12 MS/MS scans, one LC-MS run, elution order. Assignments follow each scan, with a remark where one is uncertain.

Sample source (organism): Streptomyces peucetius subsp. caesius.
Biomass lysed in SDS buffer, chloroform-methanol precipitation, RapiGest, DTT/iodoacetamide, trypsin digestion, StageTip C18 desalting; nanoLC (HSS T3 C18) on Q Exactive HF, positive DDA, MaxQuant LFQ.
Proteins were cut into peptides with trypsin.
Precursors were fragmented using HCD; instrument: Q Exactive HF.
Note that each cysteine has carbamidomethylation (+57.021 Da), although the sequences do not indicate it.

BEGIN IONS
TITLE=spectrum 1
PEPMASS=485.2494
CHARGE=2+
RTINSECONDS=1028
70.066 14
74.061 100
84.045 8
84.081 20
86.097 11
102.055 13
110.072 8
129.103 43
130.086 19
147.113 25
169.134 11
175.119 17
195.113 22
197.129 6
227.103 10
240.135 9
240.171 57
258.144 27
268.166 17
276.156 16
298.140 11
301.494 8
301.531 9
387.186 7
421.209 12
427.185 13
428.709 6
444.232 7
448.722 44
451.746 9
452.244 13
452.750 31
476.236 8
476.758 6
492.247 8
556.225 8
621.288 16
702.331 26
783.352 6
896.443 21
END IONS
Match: KEAYTETK
Confidence: 55%
Fragment matches: 147.113 is y1, 258.144 is b2, 492.247 is b4, 129.103 is y1-H2O, 130.086 is y1-NH3, 240.135 is b2-H2O, 476.236 is prec-H2O 2+, 74.061 is immonium T, 84.045 is immonium E-H2O, 84.081 is immonium K-NH3, 102.055 is immonium E

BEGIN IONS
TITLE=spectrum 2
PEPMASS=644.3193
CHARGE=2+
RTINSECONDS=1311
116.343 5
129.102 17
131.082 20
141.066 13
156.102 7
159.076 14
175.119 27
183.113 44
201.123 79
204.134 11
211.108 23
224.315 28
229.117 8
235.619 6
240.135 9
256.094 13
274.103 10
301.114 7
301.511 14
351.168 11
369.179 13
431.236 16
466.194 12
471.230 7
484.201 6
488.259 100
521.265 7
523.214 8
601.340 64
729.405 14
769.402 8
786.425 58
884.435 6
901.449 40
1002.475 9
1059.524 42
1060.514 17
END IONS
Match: EVGTDGQLGGQAR
Confidence: 99%
Backbone bonds with an ion: 8 of 12
Protein: histidine kinase (OGH68_27195, A0ABY6IFS0)
Order not shown by the fragments: E1-V2, G3-T4, G10-A12
Fragment matches: 175.119 is y1, 431.236 is y4, 488.259 is y5, 601.340 is y6, 729.405 is y7, 786.425 is y8, 901.449 is y9, 1059.524 is y11, 229.117 is b2, 471.230 is y5-NH3, 769.402 is y8-NH3, 521.265 is y11-H2O 2+, 211.108 is b2-H2O, 369.179 is b4-H2O, 484.201 is b5-H2O, 201.123 is a2, 131.082 is internal GT-CO, 141.066 is internal GT-H2O, 159.076 is internal GT, 256.094 is internal GTD-H2O, 274.103 is internal GTD, 301.114 is internal DGQ

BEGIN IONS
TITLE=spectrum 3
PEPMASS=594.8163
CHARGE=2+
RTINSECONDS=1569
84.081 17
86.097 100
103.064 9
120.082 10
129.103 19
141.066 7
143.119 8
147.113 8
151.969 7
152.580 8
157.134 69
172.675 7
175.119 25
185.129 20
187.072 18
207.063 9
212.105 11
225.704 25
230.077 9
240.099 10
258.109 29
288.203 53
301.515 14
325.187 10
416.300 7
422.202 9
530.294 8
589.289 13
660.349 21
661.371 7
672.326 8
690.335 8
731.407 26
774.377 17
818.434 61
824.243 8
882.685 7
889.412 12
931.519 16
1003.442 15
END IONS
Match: EGALSADELRK
Confidence: 95%
Backbone bonds with an ion: 7 of 10
Protein: L-threonylcarbamoyladenylate synthase (OGH68_25020, A0ABY6IBM8)
Order not shown by the fragments: A6-E8, L9-R10
Fragment matches: 147.113 is y1, 416.300 is y3, 731.407 is y6, 818.434 is y7, 931.519 is y8, 530.294 is y10 2+, 187.072 is b2, 258.109 is b3, 129.103 is y1-H2O, 240.099 is b3-H2O, 84.081 is immonium K-NH3, 86.097 is immonium L/I

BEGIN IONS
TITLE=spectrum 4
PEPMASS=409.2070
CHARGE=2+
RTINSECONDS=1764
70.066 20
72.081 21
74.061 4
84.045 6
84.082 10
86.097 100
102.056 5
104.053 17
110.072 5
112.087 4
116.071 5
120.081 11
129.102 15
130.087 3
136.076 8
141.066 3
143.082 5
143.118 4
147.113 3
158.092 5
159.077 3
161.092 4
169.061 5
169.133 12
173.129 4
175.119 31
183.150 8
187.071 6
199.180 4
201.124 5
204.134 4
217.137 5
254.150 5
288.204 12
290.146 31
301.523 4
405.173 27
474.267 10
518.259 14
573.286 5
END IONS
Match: EGLLDDR
Confidence: 90%
Backbone bonds with an ion: 5 of 6
Protein: DJ-1/PfpI family protein (OGH68_19795, A0ABY6IC98)
Order not shown by the fragments: E1-G2
Fragment matches: 175.119 is y1, 290.146 is y2, 405.173 is y3, 518.259 is y4, 187.071 is b2, 158.092 is y1-NH3, 169.061 is b2-H2O, 102.056 is a1, 159.077 is a2, 84.045 is immonium E-H2O, 86.097 is immonium L/I, 112.087 is immonium R-NH3

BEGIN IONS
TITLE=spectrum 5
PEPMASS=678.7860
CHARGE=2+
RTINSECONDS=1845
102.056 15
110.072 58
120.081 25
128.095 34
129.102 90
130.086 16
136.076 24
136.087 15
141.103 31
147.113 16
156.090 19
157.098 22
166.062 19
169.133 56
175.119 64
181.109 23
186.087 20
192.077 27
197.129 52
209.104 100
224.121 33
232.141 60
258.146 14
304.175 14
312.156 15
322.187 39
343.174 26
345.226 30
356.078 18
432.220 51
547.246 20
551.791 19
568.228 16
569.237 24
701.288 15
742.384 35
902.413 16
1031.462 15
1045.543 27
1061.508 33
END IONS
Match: none found

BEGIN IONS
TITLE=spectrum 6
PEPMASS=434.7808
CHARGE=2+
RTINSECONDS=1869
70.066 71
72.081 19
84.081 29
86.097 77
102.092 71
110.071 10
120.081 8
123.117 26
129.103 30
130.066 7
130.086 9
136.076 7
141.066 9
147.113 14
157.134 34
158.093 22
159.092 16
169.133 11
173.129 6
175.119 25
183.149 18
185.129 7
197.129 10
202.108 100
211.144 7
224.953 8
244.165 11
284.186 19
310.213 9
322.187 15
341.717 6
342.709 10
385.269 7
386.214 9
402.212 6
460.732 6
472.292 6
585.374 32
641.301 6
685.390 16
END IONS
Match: unknown

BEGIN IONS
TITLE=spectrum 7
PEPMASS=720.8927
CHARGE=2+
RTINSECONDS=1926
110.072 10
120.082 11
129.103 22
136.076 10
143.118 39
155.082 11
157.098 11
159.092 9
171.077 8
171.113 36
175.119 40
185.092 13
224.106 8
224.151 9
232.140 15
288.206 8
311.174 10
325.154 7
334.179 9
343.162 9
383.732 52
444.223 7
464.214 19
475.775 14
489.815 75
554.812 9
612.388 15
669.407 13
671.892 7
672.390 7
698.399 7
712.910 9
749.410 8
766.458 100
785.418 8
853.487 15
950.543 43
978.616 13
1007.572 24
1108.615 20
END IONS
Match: unassigned

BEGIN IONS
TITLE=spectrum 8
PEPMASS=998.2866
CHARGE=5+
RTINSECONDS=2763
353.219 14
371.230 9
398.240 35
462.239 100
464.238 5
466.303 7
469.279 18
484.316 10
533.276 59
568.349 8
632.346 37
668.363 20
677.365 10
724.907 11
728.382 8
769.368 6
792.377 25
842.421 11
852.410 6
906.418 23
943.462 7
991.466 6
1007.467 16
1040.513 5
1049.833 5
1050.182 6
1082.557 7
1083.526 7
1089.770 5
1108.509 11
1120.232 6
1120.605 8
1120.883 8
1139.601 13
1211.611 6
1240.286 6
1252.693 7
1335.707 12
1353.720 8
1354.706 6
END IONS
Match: no reliable match

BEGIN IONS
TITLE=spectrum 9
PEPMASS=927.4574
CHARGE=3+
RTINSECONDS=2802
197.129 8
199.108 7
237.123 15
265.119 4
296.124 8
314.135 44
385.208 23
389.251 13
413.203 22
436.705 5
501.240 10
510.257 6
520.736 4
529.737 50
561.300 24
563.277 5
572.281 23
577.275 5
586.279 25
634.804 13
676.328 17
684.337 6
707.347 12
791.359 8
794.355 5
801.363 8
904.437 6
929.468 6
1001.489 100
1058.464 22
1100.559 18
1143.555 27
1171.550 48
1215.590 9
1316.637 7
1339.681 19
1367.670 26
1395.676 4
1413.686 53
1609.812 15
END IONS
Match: TYAGRHDAEGIPVPTDVPLDDGDTIR
Confidence: 95%
Backbone bonds with an ion: 16 of 25
Order not shown by the fragments: T1-Y2, A3-D7, E9-G10, G22-D23, T24-R26
Fragment matches: 389.251 is y3, 561.300 is y5, 676.328 is y6, 791.359 is y7, 904.437 is y8, 1001.489 is y9, 1100.559 is y10, 1215.590 is y11, 1316.637 is y12, 1413.686 is y13, 707.347 is y13 2+, 1609.812 is y15, 265.119 is b2, 801.363 is b7, 436.705 is b8 2+, 1058.464 is b10, 529.737 is b10 2+, 1171.550 is b11, 586.279 is b11 2+, 634.804 is b12 2+, 1367.670 is b13, 684.337 is b13 2+, 1395.676 is y13-H2O, 520.736 is b10-H2O 2+, 577.275 is b11-H2O 2+, 237.123 is a2, 1143.555 is a11, 1339.681 is a13, 197.129 is internal PV, 199.108 is internal PT, 296.124 is internal PTD-H2O, 314.135 is internal PTD, 413.203 is internal VPTD, 510.257 is internal PVPTD

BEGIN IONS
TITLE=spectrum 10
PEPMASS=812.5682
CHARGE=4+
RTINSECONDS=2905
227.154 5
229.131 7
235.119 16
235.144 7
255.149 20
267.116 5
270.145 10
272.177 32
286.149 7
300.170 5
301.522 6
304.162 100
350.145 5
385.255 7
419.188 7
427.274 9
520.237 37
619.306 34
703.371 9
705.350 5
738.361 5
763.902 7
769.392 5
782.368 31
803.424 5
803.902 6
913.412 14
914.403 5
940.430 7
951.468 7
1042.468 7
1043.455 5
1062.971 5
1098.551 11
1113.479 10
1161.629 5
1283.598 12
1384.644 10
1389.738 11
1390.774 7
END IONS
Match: no peptide assigned

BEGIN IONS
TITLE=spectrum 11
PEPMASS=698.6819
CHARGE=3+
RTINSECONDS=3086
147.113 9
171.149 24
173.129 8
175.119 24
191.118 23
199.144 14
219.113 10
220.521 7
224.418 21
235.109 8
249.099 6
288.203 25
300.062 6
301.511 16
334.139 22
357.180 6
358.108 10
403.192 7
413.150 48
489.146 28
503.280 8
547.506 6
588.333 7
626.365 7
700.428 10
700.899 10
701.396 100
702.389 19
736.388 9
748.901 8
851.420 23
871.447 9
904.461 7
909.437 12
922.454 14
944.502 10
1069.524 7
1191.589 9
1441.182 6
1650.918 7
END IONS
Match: no confident match

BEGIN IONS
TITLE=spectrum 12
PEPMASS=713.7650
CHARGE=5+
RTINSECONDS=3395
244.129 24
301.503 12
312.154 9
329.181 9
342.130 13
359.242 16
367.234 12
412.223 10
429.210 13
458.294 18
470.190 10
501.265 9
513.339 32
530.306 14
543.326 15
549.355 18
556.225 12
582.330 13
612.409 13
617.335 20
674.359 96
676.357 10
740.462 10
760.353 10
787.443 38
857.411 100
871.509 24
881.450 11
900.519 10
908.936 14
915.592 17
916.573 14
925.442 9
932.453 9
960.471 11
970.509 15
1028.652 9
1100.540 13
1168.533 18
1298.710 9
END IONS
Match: none found